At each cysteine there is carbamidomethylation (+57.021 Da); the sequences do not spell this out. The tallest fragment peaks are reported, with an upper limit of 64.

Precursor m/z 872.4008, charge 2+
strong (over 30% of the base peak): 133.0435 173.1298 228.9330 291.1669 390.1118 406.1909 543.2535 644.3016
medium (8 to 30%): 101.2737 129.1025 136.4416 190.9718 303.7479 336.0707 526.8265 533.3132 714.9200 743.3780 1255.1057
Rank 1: SICGGDSGGPLVTHDGSK, probability 90%
Formula: C70H114N22O28S
Calculated mass: 1742.7894 Da
Cleavages seen: 4 of 17
Source protein: Jonah 25Biii (Jon25Biii, Q9VMX9)
Protein positions: 202-219
Species: Drosophila melanogaster
Order not fixed by the main ion series: S1-V12, G16-K18
Matched peaks: 291.1669 (y3), 406.1909 (y4), 543.2535 (y5), 644.3016 (y6), 129.1025 (y1-H2O), 173.1298 (a2), 390.1118 (internal-CGGD), 133.0435 (imm(C(cam)))

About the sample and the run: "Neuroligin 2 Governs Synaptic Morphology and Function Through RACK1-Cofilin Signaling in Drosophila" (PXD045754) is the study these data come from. The sample was taken from Drosophila melanogaster. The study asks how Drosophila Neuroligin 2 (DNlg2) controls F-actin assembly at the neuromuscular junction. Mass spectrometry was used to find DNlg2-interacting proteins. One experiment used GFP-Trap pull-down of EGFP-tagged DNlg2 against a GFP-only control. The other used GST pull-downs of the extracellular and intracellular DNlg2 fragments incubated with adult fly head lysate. Recorded for this sample: extract: affinity pull-down. For digestion, trypsin was used. Setup: Q Exactive, HCD.